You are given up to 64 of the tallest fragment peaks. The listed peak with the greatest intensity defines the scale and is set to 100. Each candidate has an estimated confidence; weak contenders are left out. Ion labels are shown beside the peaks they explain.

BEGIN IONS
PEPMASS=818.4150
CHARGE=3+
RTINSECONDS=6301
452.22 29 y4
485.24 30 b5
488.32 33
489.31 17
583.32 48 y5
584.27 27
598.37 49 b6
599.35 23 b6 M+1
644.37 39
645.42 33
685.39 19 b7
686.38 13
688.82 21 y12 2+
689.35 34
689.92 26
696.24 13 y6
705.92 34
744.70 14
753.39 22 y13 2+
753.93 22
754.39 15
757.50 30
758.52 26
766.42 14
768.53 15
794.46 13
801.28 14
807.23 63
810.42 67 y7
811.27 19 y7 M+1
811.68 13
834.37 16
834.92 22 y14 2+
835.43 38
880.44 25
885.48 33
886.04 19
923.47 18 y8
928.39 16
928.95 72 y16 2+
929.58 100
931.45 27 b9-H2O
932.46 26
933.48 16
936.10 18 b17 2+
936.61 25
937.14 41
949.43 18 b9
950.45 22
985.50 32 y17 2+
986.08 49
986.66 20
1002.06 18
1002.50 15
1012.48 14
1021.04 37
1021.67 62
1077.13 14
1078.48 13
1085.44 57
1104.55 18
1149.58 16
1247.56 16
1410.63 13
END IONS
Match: DAVQALSTYKPELNLNIMGM(ox)TK (moderate); alternatively DAVQALSTYKPELNLNIM(ox)GMTK (very low)
Same sequence; the site is what is uncertain.
From protein: GST N-terminal domain-containing protein (AB1Y20_001968, A0AB34J7R3); Residues: 186-207; Species: Prymnesium parvum; Precursor neutral mass: 2452.223 Da

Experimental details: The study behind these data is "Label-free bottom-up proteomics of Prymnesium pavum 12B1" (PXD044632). Species: Prymnesium parvum. Experimental condition: strain: 12B1; material: lyophilized cell pellet; extract: tryptic peptides (urea/SDS lysate). Proteins were proteolysed with trypsin. For these measurements the instrument was Orbitrap Fusion and fragmentation was done by CID. Fragment m/z values are accurate only to about 0.5.